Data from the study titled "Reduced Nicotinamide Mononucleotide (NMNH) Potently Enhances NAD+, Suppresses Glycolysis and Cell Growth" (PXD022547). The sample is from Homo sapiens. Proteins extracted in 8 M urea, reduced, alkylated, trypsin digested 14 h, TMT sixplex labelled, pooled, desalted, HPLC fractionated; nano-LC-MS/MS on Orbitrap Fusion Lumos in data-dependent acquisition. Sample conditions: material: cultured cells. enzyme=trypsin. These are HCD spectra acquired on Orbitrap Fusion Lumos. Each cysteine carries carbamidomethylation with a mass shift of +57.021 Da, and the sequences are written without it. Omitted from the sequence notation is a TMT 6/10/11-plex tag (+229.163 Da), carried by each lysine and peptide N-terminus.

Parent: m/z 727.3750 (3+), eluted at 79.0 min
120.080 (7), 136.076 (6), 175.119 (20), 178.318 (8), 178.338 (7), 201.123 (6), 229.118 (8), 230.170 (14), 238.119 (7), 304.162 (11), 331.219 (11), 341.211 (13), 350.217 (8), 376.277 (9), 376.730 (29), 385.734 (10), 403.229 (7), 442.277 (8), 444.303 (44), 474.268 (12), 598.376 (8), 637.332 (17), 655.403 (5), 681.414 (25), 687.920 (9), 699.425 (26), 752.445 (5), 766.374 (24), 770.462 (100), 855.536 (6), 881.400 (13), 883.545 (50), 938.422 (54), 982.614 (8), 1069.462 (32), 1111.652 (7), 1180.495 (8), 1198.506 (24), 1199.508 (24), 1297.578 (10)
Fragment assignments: 175.119: y(1)+ +R; 304.162: y(2)+ +E; 403.229: y(3)+ +V; 474.268: y(4)+ +A; 637.332: y(5)+ +Y; 766.374: y(6)+ +E; 881.400: y(7)+ +D; 938.422: y(8)+ +G; 1069.462: y(9)+ +M; 1198.506: y(10)+ +E; 1297.578: y(11)+ +V; 331.219: b(1)+ +T; 444.303: b(2)+ +I; 598.376: b(4)+ +PG; 699.425: b(5)+ +T; 770.462: b(6)+ +A; 883.545: b(7)+ +L; 982.614: b(8)+ +V; 1111.652: b(9)+ +E; 1180.495: y(10)-H2O+; 681.414: b(5)-H2O+; 752.445: b(6)-H2O+; 201.123: internal-VE-CO; 229.118: internal-VE; 136.076: Y immonium; 230.170: intact tag; 1199.508: y(10)+ M+1
Candidates, best first:
1. TIPGTALVEMGDEYAVER (confidence 99%)
Modifications: only the fixed ones
Error: -0.1 ppm
Protein match: Heterogeneous nuclear ribonucleoprotein L-like (HNRNPLL, Q8WVV9)
Order not fixed by the main ion series: P3-G4